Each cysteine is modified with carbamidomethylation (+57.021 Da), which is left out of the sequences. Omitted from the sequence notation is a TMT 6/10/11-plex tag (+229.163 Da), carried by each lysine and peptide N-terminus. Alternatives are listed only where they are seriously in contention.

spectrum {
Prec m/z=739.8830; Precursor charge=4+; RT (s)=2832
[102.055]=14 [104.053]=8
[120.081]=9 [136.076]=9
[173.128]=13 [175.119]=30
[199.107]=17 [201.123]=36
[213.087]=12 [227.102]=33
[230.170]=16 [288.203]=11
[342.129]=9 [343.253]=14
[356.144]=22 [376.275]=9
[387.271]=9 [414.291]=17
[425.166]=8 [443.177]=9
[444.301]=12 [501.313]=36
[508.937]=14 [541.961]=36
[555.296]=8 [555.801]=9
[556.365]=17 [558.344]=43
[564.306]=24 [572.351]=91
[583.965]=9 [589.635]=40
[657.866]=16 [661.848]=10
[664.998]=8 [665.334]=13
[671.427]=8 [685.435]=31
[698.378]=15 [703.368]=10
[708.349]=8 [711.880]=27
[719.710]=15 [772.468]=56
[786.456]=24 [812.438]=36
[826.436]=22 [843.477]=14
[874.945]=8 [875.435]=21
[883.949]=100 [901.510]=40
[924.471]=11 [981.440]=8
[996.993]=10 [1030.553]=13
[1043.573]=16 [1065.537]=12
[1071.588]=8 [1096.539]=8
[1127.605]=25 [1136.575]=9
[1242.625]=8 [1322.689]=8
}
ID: TLNINGVEHNM(ox)FVDPEESLANVLR [high]
Cleavages seen: 15 of 23
Order taken from the database: T1-L2, N5-H9, N10-V13
Annotated peaks: 572.351: y5+, 772.468: y7+, 558.344: b3+, 901.510: y8+, 501.313: y4+, 685.435: y6+, 175.119: y1+, 1127.605: y10+, 564.306: y10++, 356.144: int(PEE), 875.435: y15++, 230.170: intact tag, 102.055: E immonium, 1030.553: y9+, 444.301: b2+, 288.203: y2+, 342.129: int(DPE), 555.801: y10-H2O++ 13C, 443.177: int(PEES), 387.271: y3+, 120.081: F immonium, 555.296: y10-H2O++, 671.427: b4+, 1242.625: y11+, 104.053: M immonium

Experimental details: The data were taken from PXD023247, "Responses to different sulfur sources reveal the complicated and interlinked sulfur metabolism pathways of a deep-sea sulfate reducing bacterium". Species sampled: Oceanidesulfovibrio marinus. Experimental condition: run type: fraction series; strain: CS1; material: cells. Peptides were produced with trypsin as the protease. Fragmentation: HCD; instrument: Q Exactive Plus.